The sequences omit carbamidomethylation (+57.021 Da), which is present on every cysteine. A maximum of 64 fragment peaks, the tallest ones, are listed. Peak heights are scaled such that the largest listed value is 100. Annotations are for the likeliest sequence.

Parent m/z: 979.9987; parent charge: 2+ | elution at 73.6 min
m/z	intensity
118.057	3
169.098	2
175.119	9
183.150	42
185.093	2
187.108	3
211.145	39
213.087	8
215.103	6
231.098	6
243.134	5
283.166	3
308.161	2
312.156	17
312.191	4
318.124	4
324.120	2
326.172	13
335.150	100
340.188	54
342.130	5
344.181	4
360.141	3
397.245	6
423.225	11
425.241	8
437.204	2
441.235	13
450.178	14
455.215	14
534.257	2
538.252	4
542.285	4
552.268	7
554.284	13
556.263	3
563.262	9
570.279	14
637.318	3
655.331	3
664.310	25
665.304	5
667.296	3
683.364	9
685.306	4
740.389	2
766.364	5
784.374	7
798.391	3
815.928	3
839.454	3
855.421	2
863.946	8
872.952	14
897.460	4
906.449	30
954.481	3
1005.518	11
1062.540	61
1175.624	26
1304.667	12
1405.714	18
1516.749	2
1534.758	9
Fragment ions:
175.119	y1
335.150	y2
450.178	y3
563.262	y4
664.310	y5
906.449	y6
1005.518	y7
1062.540	y8
1175.624	y9
1304.667	y10
1405.714	y11
1534.758	y12
872.952	y14(2+)
215.103	b2
312.156	b3
425.241	b4
554.284	b5
655.331	b6
784.374	b7
897.460	b8
954.481	b9
318.124	y2-NH3
1516.749	y12-H2O
863.946	y14-H2O(2+)
637.318	b6-H2O
766.364	b7-H2O
187.108	a2
397.245	a4
183.150	internal-PL-CO
185.093	internal-DP-CO
211.145	internal-PL
213.087	internal-DP
231.098	internal-ET
243.134	internal-LE
326.172	internal-DPL
340.188	internal-PLE
342.130	internal-ETE-H2O
344.181	internal-LET
360.141	internal-ETE
441.235	internal-PLET
455.215	internal-DPLE
570.279	internal-PLETE
683.364	internal-PLETEL
Likeliest peptide: VDPLETELGVK(+114.04)TLDCR [confident]
PTMs: a diglycine remnant of ubiquitin on K11 | Monoisotopic mass: 1957.9779 Da | Mass error: +2.5 ppm | Backbone bonds with an ion: 14 of 15 | From protein: Ubiquitin-protein ligase E3A (UBE3A, Q05086) | Neutral mass: 1957.983 Da | Residues whose order the peaks leave open: V1-D2

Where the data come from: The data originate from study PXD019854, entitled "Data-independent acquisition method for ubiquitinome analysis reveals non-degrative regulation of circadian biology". Derived from Homo sapiens. Sample details: strain: U2OS; material: cells; treatment: MG132 (proteasome inhibitor); dose: 10 µM; time: 4 h; medium: DMEM with 10% fetal bovine serum; extract: diGly (K-ε-GG) antibody enrichment; fraction: pool P1. The proteins had been digested by trypsin. Acquired on Q Exactive with HCD.